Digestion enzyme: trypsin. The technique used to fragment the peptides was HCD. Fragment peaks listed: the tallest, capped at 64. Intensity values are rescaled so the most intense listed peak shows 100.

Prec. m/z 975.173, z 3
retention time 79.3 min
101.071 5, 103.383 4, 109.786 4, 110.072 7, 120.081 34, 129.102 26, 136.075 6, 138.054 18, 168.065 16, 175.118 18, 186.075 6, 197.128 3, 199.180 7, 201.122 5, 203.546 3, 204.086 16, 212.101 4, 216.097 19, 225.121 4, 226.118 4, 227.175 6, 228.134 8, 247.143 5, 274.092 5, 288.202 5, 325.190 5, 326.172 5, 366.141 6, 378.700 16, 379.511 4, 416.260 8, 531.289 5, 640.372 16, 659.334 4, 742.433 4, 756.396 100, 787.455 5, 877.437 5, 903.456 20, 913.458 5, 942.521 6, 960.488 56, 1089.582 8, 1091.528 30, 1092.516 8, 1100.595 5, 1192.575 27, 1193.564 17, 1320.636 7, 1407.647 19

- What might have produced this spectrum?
  VLKNSSLAEFVQSLSQTMGFPQDQIR (99%)

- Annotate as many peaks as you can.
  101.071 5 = immonium Q, 103.383 4 = none, 109.786 4 = none, 110.072 7 = none, 120.081 34 = immonium F, 129.102 26 = none, 136.075 6 = none, 138.054 18 = none, 168.065 16 = none, 175.118 18 = y1, 186.075 6 = none, 197.128 3 = none, 199.180 7 = none, 201.122 5 = internal-SL, 203.546 3 = none, 204.086 16 = none, 212.101 4 = none, 216.097 19 = internal-QS, 225.121 4 = none, 226.118 4 = internal-PQ, 227.175 6 = none, 228.134 8 = internal-VQ, 247.143 5 = internal-FV, 274.092 5 = none, 288.202 5 = y2, 325.190 5 = none, 326.172 5 = none, 366.141 6 = none, 378.700 16 = y6²⁺, 379.511 4 = none, 416.260 8 = y3, 531.289 5 = y4, 640.372 16 = none, 659.334 4 = none, 742.433 4 = b7, 756.396 100 = y6, 787.455 5 = none, 877.437 5 = none, 903.456 20 = y7, 913.458 5 = none, 942.521 6 = b9, 960.488 56 = y8, 1089.582 8 = b10, 1091.528 30 = y9, 1092.516 8 = none, 1100.595 5 = none, 1192.575 27 = y10, 1193.564 17 = none, 1320.636 7 = y11, 1407.647 19 = y12

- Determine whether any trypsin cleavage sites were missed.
  Uncut after K3; total 1.

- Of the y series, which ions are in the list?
  y1, y2, y3, y4, y6, y7, y8, y9, y10, y11 and y12.

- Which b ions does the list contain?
  b7, b9 and b10.

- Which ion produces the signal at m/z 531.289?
  The identity of the m/z 531.289 peak is y4: the last 4 residues (DQIR), charge 1+.